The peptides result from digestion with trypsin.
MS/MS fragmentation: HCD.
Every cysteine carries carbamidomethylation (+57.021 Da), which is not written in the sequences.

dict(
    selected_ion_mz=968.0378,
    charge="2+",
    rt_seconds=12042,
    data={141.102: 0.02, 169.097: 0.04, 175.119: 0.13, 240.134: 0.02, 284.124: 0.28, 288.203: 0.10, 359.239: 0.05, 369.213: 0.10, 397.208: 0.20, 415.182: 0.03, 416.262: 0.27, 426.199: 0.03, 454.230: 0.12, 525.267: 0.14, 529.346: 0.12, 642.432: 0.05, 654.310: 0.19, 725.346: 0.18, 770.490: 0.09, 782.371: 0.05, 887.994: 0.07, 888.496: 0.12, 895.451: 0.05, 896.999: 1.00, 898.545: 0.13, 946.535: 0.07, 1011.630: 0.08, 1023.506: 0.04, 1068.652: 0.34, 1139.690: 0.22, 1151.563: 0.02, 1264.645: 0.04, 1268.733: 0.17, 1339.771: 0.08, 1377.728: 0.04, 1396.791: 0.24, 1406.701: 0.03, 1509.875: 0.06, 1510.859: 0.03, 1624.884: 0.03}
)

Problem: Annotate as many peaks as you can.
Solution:
| m/z | ion |
|---|---|
| 141.10 | internal PA-CO |
| 169.10 | internal PA |
| 175.12 | y1 |
| 240.13 | b2 |
| 284.12 | internal PAD |
| 288.20 | y2 |
| 359.24 | y3 |
| 397.21 | internal PADL |
| 416.26 | y4 |
| 426.20 | b4 |
| 454.23 | internal PADLG |
| 525.27 | internal PADLGA |
| 529.35 | y5 |
| 642.43 | y6 |
| 770.49 | y7 |
| 887.99 | y18-H2O++ |
| 888.50 | y18-H2O++ 13C |
| 897.00 | y18++ |
| 898.55 | y8 |
| 1011.63 | y9 |
| 1068.65 | y10 |
| 1139.69 | y11 |
| 1268.73 | y12 |
| 1339.77 | y13 |
| 1396.79 | y14 |
| 1509.88 | y15 |

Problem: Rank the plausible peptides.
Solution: (+43.01)-VPADLGAEAGLQQLLGALR
Conf.: 99%

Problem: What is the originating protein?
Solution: Sepiapterin reductase (SPR, P35270), residues 66 to 84.

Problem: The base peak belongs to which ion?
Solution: The ion observed at m/z 896.999 is y18++. It represents the last 18 residues (PADLGAEAGLQQLLGALR), charge 2+.

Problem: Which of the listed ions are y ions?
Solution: y1, y2, y3, y4, y5, y6, y7, y8, y9, y10, y11, y12, y13, y14, y15 and y18.